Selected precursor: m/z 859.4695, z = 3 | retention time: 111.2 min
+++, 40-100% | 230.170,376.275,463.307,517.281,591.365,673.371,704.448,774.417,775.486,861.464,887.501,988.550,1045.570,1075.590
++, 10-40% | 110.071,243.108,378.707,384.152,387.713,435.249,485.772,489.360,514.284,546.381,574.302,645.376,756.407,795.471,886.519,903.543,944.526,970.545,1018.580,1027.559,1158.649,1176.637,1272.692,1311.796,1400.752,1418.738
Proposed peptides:
* (tmt)-ATDGVTLTGINQTGDQALQSK(tmt) (99%)
Theoretical neutral mass: 2575.3859 Da
Explained intensity: 83%
Backbone bonds with an ion: 18 of 20
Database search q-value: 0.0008
Source protein: Protein kinase C and casein kinase substrate in neurons 2 (PACSIN2, A0ABI7Y6R8)
Protein positions: 375-395
Protein's organism: Felis catus
Measured neutral mass: 2575.387 Da
Residues the ladder does not order: A1-D3
What each peak is: 376.275 is y1 +K(tmt), 463.307 is y2 +S, 591.365 is y3 +Q, 704.448 is y4 +L, 775.486 is y5 +A, 903.543 is y6 +Q, 1018.580 is y7 +D, 1075.590 is y8 +G, 1176.637 is y9 +T, 1418.738 is y11 +NQ, 517.281 is b3 +(tmt)-ATD, 574.302 is b4 +G, 673.371 is b5 +V, 774.417 is b6 +T, 887.501 is b7 +L, 988.550 is b8 +T, 1045.570 is b9 +G, 1158.649 is b10 +I, 1272.692 is b11 +N, 1400.752 is b12 +Q, 886.519 is y6-NH3, 756.407 is b6-H2O, 970.545 is b8-H2O, 1027.559 is b9-H2O, 645.376 is a5, 243.108 is int. NQ, 230.170 is intact tag

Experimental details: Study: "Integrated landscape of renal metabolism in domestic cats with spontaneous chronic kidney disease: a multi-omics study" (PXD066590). Source species: Felis catus. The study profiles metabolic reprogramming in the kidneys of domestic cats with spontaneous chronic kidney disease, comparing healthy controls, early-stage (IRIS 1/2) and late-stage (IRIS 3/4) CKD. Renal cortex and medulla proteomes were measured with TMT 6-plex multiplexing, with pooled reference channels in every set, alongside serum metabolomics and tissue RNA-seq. Sample details: material: kidney cortex. Cleavage enzyme: trypsin. Spectra from Orbitrap Fusion Lumos.